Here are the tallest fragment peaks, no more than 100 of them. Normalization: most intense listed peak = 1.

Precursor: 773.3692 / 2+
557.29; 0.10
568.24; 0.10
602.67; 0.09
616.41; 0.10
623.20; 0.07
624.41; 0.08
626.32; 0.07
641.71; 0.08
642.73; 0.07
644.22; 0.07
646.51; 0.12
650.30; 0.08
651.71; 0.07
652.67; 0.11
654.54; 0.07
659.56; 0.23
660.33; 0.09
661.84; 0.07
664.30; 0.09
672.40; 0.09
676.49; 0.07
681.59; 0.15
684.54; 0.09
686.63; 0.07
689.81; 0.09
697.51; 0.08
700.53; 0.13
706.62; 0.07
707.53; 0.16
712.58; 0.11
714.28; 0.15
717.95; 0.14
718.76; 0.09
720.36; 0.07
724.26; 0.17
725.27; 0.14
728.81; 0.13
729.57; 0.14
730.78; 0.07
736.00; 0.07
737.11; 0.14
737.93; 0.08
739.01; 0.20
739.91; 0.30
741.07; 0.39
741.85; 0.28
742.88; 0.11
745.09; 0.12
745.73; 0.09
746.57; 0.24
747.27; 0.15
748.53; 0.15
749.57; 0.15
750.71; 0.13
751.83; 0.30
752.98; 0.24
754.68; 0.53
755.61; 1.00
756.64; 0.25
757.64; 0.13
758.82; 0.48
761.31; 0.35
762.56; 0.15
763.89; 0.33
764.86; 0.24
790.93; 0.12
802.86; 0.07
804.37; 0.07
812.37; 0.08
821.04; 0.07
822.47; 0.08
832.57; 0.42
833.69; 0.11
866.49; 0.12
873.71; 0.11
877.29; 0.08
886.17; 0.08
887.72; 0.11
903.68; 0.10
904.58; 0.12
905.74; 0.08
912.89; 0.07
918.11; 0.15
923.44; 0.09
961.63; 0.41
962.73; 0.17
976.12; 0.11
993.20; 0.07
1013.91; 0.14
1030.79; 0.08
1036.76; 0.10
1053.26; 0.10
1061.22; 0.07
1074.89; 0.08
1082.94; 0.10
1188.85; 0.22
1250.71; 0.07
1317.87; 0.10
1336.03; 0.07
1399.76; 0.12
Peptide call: VEENLEGEIQEEK
Certainty: very strong, 99%
Not ruled out: none
Modified residues: none; Elemental formula: C64H104N16O28; Precursor mass error: +2.1 ppm; Matched intensity: 16%; Protein match: Membrane protein of ER body-like protein (SELMODRAFT_445146, D8SG50)
Fragment assignments:
  646.51 y(5)
  832.57 y(7)
  961.63 y(8)
  1188.85 y(10)
  1317.87 y(11)
  659.56 y(11)^2+
  1399.76 b(12)
  697.51 b(6)-NH3
  763.89 precursor-H2O^2+
  833.69 y(7) isotope
  962.73 y(8) isotope

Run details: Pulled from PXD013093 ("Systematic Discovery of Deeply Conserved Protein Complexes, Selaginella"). Biological source: Selaginella moellendorffii. Sample details: run type: fraction series; material: green tissue; extract: native protein extract, size exclusion chromatography; fraction: SEC fraction 03. The enzyme used for digestion was trypsin. Mass spectrometer used: Orbitrap Fusion Lumos. Fragment masses are of low resolution, good to about 0.5 m/z.